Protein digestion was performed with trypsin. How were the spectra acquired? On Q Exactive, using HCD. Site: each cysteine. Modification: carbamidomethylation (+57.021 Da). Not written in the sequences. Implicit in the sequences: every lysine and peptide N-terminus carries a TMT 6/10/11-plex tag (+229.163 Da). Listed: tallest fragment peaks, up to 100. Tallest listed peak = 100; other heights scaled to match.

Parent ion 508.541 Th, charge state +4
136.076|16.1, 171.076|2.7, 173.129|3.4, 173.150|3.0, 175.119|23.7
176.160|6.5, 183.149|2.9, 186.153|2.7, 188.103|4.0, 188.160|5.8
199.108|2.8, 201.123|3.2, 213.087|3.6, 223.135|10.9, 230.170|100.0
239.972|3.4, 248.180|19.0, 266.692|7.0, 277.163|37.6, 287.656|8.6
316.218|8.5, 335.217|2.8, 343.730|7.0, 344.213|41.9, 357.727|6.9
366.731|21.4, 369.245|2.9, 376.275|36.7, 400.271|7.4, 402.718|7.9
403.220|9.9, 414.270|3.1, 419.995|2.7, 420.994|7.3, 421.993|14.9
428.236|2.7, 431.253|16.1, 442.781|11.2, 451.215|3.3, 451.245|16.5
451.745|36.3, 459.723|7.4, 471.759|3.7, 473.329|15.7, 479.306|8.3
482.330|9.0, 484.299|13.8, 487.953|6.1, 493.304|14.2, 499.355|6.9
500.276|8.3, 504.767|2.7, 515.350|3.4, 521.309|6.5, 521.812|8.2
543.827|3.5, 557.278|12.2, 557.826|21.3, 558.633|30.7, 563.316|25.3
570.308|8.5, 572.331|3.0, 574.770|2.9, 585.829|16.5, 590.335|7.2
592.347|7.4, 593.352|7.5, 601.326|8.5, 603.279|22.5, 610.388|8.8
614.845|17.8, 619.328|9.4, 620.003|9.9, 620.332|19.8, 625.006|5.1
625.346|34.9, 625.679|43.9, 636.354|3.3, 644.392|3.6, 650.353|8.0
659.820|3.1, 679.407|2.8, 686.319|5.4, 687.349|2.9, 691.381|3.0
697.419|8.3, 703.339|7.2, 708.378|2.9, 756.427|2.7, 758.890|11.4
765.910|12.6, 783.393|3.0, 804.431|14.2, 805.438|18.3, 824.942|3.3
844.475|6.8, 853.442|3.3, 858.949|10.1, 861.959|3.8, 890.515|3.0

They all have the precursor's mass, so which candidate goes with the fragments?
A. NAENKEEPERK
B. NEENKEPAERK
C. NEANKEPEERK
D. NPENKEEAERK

Selected: D, NPENKEEAERK.

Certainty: 98%
Assignments: 230.170 whole tag; 266.692 y2^2; 316.218 a1; 344.213 b1; 357.727 y4-18^2; 366.731 y4^2; 376.275 y1; 431.253 y5^2; 487.953 y8^3; 515.350 y2-17; 521.309 b5^2; 521.812 b5^2 iso1; 563.316 y10^3; 570.308 b3; 585.829 b6^2; 644.392 y3-17; 650.353 b7^2; 844.475 y10^2